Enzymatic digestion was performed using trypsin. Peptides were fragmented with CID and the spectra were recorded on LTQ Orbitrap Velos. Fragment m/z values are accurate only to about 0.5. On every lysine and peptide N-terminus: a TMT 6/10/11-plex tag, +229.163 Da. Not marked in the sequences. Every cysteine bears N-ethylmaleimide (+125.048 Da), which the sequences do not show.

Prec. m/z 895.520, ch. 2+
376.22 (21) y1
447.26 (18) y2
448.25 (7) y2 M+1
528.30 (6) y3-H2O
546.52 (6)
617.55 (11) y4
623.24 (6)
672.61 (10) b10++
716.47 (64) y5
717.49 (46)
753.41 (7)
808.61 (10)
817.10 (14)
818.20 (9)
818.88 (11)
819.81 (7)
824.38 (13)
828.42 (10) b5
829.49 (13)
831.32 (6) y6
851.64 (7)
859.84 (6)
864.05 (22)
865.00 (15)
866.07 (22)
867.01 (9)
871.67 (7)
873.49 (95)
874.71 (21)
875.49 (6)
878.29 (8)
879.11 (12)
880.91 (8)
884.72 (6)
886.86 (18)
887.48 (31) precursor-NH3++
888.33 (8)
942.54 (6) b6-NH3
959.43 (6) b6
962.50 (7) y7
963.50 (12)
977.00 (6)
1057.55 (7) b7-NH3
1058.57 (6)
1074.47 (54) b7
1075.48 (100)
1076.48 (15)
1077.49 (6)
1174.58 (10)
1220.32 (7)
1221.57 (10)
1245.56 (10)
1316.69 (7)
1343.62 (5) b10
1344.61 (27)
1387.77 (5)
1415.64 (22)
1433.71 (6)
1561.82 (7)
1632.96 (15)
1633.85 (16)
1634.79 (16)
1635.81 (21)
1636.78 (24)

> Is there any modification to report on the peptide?
No, none.

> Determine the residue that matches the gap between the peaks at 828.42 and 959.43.
The residue matching the gap of 131.01 is methionine (M), residue mass 131.04.

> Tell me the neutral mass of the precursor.
It comes to 1789.025 Da, via (m/z − 1.00728) × 2.

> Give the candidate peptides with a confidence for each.
LAREEMDVAVAK [secure, 99%]

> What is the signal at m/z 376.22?
You are looking at y1 at m/z 376.22, which corresponds to the last residue (K), charge 1+.

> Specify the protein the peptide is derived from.
Bifunctional coenzyme A synthase (Coasy, Q9DBL7), residues 450 to 461.